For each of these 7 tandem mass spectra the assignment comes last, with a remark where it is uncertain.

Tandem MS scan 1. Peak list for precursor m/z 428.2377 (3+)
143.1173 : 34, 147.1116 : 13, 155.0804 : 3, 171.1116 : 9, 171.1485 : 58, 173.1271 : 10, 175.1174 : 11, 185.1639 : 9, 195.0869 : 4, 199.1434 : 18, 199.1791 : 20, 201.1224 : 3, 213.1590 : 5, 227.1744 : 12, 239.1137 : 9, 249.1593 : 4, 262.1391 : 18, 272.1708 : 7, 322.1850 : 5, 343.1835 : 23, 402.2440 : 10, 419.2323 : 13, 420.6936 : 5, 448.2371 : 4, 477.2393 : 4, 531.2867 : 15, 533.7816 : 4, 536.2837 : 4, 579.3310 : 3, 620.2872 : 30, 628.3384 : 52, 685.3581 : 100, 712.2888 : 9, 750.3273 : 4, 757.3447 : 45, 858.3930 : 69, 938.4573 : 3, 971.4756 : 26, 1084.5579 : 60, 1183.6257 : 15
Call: VVLLTHGDSVDK
Confidence: 99%
Could also be: none found
Taxon: Homo sapiens
Observed mass: 1281.691 Da
Peak labels: 147.1116 -> y(1) +K; 262.1391 -> y(2) +D; 448.2371 -> y(4) +SV; 620.2872 -> y(6) +GD; 757.3447 -> y(7) +H; 858.3930 -> y(8) +T; 971.4756 -> y(9) +L; 1084.5579 -> y(10) +L; 1183.6257 -> y(11) +V; 199.1434 -> b(2) +VV; 420.6936 -> y(8)-H2O^2; 477.2393 -> y(9)-H2O^2; 533.7816 -> y(10)-H2O^2; 171.1485 -> a(2); 185.1639 -> int(VL-CO); 195.0869 -> int(HG); 199.1791 -> int(LL-CO); 213.1590 -> int(VL); 227.1744 -> int(LL); 239.1137 -> int(TH)

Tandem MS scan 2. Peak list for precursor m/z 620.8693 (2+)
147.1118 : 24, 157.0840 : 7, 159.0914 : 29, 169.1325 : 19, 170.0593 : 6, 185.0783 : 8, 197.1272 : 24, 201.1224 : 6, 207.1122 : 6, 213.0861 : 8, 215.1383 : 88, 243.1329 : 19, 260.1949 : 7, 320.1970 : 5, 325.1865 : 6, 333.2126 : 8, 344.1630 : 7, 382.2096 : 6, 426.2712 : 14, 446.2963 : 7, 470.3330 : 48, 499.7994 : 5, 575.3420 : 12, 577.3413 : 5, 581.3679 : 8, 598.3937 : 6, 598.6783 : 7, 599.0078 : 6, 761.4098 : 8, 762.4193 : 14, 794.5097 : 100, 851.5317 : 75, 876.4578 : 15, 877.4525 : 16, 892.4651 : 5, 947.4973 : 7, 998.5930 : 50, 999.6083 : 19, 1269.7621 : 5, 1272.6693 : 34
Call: EIFGPVQPILK
Confidence: 99%
Could also be: none found
Taxon: Homo sapiens
Observed mass: 1239.724 Da
Peak labels: 147.1118 -> y(1) +K; 260.1949 -> y(2) +L; 470.3330 -> y(4) +PI; 598.3937 -> y(5) +Q; 794.5097 -> y(7) +PV; 851.5317 -> y(8) +G; 426.2712 -> y(8)^2; 998.5930 -> y(9) +F; 499.7994 -> y(9)^2; 243.1329 -> b(2) +EI; 581.3679 -> y(5)-NH3; 215.1383 -> a(2); 169.1325 -> int(PV-CO); 197.1272 -> int(PV); 325.1865 -> int(PVQ); 382.2096 -> int(GPVQ)

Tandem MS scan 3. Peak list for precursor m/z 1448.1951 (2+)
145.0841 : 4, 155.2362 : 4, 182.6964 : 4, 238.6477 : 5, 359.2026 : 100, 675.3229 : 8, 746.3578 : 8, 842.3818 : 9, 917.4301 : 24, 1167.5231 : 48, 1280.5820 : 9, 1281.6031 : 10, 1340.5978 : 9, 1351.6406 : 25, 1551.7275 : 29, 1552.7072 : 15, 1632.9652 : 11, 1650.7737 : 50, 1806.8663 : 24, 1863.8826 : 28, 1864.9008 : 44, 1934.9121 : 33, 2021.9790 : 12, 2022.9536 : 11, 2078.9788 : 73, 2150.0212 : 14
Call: MLLGMEAAGSAGGVVEAAISYTGDVADPSR
Confidence: 90%
Could also be: none found
Taxon: Homo sapiens
Observed mass: 2894.376 Da
Peak labels: 359.2026 -> y(3) +PSR; 917.4301 -> y(9); 1167.5231 -> y(11) +SY; 1280.5820 -> y(12) +I; 1351.6406 -> y(13) +A; 1551.7275 -> y(15) +EA; 1650.7737 -> y(16) +V; 1806.8663 -> y(18) +GV; 1863.8826 -> y(19) +G; 1934.9121 -> y(20) +A; 2021.9790 -> y(21) +S; 2078.9788 -> y(22) +G; 2150.0212 -> y(23) +A; 675.3229 -> b(6); 746.3578 -> b(7) +A; 1864.9008 -> y(19) 13C

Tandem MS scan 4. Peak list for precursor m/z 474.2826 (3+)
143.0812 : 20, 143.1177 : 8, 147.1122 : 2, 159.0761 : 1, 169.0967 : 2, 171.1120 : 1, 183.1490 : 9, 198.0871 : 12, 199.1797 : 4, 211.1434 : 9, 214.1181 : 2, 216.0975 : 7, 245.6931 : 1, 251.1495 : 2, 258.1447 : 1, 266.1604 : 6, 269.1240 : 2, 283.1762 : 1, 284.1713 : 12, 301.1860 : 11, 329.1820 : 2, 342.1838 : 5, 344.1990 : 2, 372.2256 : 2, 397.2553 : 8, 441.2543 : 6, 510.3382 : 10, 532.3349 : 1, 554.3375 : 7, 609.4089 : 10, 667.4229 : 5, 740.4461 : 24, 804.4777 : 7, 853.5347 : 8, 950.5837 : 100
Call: AAASGLPLMVIIHK
Confidence: 99%
Could also be: none found
Taxon: Homo sapiens
Observed mass: 1419.826 Da
Peak labels: 147.1122 -> y(1) +K; 284.1713 -> y(2) +H; 397.2553 -> y(3) +I; 510.3382 -> y(4) +I; 609.4089 -> y(5) +V; 740.4461 -> y(6) +M; 853.5347 -> y(7) +L; 950.5837 -> y(8) +P; 532.3349 -> y(9)^2 +L; 143.0812 -> b(2) +AA; 214.1181 -> b(3) +A; 266.1604 -> y(2)-H2O; 143.1177 -> int(GL-CO); 159.0761 -> int(AS); 171.1120 -> int(GL); 183.1490 -> int(LP-CO); 198.0871 -> int(ASG-H2O); 211.1434 -> int(LP); 216.0975 -> int(ASG); 251.1495 -> int(IH); 258.1447 -> int(SGL); 329.1820 -> int(ASGL); 342.1838 -> int(PLM); 344.1990 -> int(LMV); 441.2543 -> int(PLMV); 554.3375 -> int(PLMVI); 667.4229 -> int(PLMVII)

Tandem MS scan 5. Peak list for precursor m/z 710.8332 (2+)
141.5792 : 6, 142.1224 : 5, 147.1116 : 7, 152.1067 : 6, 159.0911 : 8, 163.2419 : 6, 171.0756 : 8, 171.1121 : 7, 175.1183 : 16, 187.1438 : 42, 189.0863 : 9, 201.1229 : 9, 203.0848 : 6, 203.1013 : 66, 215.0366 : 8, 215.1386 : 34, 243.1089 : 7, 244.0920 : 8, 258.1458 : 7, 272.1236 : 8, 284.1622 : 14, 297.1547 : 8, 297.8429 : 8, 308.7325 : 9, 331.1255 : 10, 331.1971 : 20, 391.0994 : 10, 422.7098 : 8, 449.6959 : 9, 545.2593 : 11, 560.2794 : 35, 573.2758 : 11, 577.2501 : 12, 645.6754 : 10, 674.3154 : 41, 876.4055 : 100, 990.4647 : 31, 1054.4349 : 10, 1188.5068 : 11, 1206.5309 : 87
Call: ITSENPDEGFKPS
Confidence: 85%
Could also be: none found
Observed mass: 1419.652 Da
Peak labels: 203.1013 -> y(2) +PS; 331.1971 -> y(3) +K; 876.4055 -> y(8); 990.4647 -> y(9) +N; 1206.5309 -> y(11) +SE; 215.1386 -> b(2) +IT; 545.2593 -> b(5) +SEN; 1188.5068 -> y(11)-H2O; 284.1622 -> b(3)-H2O; 187.1438 -> a(2); 171.0756 -> int(TS-H2O); 189.0863 -> int(TS); 244.0920 -> int(EN); 331.1255 -> int(SEN); 674.3154 -> int(PDEGFK)

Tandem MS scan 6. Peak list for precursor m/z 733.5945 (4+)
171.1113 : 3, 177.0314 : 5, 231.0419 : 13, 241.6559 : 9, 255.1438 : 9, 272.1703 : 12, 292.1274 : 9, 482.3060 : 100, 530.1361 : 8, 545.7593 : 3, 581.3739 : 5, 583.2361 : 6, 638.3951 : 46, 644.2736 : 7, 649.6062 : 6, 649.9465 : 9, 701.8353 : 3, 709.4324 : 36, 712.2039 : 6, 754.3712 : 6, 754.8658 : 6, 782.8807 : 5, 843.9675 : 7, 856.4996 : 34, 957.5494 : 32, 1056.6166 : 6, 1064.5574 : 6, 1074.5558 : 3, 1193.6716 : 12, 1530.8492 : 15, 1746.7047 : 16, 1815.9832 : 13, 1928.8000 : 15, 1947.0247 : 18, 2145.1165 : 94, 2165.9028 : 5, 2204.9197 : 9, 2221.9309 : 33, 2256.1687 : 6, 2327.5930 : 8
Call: C(+305.07)SYQPTMEGVHTVHVTFAGVPIPR
Confidence: 80%
Could also be: none found
Observed mass: 2930.349 Da
Peak labels: 272.1703 -> y(2) +PR; 482.3060 -> y(4) +PI; 241.6559 -> y(4)^2; 581.3739 -> y(5) +V; 638.3951 -> y(6) +G; 709.4324 -> y(7) +A; 856.4996 -> y(8) +F; 957.5494 -> y(9) +T; 1056.6166 -> y(10) +V; 1193.6716 -> y(11) +H; 1530.8492 -> y(14) +HTV; 843.9675 -> y(16)^2 +GV; 1815.9832 -> y(17) +E; 1947.0247 -> y(18) +M; 2145.1165 -> y(20) +PT; 255.1438 -> y(2)-NH3; 1064.5574 -> y(20)-NH3^2; 2204.9197 -> b(17)-H2O; 292.1274 -> int(YQ)

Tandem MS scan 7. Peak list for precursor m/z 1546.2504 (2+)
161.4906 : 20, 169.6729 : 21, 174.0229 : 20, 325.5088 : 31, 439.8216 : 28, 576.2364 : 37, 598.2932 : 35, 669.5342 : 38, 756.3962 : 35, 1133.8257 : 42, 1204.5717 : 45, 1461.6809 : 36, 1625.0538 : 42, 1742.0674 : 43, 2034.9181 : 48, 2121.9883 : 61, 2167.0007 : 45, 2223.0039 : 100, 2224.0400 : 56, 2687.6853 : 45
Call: INTQWLLTSGTTEANAWK(+100.02)STLVGHDTF
Confidence: 40%
Could also be: none found
Observed mass: 3090.486 Da
Peak labels: 576.2364 -> y(5); 1204.5717 -> y(10); 1461.6809 -> y(12) +AW; 2034.9181 -> y(18); 2223.0039 -> y(20) +TS; 756.3962 -> b(6)

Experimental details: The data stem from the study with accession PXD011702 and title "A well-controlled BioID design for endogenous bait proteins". The sample was obtained from Homo sapiens. The study develops a BioID proximity-labelling design for endogenous p53 in which a T2A-BirA* module is knocked into the TP53 locus and a base editor converts T2A cleavage into a p53-BirA* fusion, giving isogenic control and bait populations. Endogenous-design samples are compared with forced overexpression of p53-BirA* and parental controls by label-free quantification after doxorubicin treatment, in biological triplicate. HCT116 cells, doxorubicin 1 µM and biotin 50 µM for 24 h, RIPA lysis, streptavidin bead enrichment of biotinylated proteins, on-bead trypsin digestion, label-free LC-MS/MS on Q Exactive (HCD). The proteins were cleaved with trypsin. The spectra were recorded on Q Exactive. Fragment m/z values are singly charged equivalents where a charge could be assigned, and as recorded otherwise.